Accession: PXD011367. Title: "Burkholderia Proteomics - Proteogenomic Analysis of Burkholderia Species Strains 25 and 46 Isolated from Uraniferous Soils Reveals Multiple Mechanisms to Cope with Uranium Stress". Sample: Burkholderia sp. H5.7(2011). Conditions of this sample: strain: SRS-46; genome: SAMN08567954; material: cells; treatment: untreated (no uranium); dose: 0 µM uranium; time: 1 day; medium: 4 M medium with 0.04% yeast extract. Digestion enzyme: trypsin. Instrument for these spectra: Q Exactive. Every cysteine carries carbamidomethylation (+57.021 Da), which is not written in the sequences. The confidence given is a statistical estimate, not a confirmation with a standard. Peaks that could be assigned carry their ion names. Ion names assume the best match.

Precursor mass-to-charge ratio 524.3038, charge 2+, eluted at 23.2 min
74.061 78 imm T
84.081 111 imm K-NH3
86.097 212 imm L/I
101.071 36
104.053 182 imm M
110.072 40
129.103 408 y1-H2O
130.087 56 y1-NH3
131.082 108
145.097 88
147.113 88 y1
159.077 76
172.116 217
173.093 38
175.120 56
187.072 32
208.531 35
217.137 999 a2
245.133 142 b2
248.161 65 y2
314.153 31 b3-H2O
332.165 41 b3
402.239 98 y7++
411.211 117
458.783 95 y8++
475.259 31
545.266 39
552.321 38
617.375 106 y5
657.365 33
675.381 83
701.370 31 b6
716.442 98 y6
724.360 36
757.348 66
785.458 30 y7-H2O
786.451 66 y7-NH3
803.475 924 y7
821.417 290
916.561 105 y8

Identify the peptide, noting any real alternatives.
MISVNRVTK, 99%

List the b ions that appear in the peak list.
b2, b3 and b6.